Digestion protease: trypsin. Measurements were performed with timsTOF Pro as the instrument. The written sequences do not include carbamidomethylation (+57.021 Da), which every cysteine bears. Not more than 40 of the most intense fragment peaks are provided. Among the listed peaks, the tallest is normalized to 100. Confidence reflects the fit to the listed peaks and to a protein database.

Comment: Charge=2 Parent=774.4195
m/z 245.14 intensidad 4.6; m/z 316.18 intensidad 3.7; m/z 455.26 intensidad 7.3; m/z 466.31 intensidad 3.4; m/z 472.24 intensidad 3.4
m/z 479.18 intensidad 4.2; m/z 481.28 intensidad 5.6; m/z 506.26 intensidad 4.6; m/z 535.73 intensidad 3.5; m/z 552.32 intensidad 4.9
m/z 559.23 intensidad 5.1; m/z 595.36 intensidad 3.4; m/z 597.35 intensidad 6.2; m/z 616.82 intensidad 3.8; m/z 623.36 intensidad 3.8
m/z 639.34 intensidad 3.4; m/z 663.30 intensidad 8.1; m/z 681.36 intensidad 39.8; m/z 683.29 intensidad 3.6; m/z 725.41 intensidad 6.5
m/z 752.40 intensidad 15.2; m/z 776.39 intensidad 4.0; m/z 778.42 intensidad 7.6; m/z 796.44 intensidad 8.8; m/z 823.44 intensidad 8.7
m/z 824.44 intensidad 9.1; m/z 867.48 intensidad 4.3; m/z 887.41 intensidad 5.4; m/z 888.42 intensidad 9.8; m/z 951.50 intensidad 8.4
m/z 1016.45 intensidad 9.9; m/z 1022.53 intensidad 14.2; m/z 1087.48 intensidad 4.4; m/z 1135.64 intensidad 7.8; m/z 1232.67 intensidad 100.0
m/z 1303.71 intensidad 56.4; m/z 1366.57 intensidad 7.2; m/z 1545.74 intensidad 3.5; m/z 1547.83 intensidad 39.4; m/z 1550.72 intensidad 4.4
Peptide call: LMAPIAQAAPEPNPK (0.99)
PTMs: none | Elemental formula: C69H114N18O20S | Mass error: +4.3 ppm | Cleavages seen: 8 of 14 | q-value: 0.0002 | Observed mass: 1546.824 Da
Interpreted peaks:
245.14: b2+
316.18: b3+
455.26: y4+
481.28: int PIAQA
552.32: int PIAQAA
597.35: b6+
681.36: y6+
725.41: b7+
752.40: y7+
796.44: b8+
823.44: y8+
824.44: y8+ M+1
867.48: b9+
951.50: y9+
1022.53: y10+
1232.67: y12+
1303.71: y13+
1547.83: prec+